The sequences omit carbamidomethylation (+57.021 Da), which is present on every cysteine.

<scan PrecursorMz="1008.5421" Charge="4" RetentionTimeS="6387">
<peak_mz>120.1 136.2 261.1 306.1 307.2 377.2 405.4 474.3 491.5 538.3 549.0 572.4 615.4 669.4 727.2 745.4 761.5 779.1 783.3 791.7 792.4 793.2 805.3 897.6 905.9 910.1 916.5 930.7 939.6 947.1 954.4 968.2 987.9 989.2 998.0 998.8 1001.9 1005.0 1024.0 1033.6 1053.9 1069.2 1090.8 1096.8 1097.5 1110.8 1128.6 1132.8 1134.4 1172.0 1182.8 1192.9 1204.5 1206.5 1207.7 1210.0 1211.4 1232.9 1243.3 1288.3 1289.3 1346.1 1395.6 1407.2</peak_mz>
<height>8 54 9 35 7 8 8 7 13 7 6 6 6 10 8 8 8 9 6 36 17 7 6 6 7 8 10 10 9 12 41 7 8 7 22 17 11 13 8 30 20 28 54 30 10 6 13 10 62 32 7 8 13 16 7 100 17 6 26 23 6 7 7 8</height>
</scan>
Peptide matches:
1) AAYVNLLQAEGLVDYFQAASPLDEISLLNIGSRPARR | probable, 90%
Calculated monoisotopic mass: 4030.1276 Da | Intensity explained: 50% | Bond coverage: 12 of 36 | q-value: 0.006 | Taxon: Methylorubrum extorquens | Measured neutral mass: 4030.139 Da | Order not shown by the fragments: A1-Y3, Q8-Y15, Q17-A18, P21-D23, I25-R37
Peak annotations: 120.1 [imm(F)]; 136.2 [imm(Y)]; 306.1 [b3+]; 377.2 [a4+]; 405.4 [b4+]; 615.4 [b6-NH3+]; 727.2 [y13++]; 745.4 [b7+]; 791.7 [y14++]; 916.5 [a9+]; 954.4 [y17++]; 998.0 [y18++]; 1024.0 [y19-H2O++ or y28-H2O+++]; 1033.6 [y19++]; 1053.9 [y29+++ or b20-H2O++]; 1132.8 [y21++]; 1134.4 [y31+++]; 1172.0 [y32+++]; 1206.5 [y22++]; 1210.0 [y33+++]

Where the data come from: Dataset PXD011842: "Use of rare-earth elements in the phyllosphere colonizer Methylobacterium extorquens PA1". Organism(s): Methylorubrum extorquens PA1. Experimental condition: strain: PA1; material: bacterial cells. Proteolysis: trypsin. The instrument was Orbitrap Fusion, and the fragmentation method was HCD. MS2 resolution: low (0.5 m/z tolerance).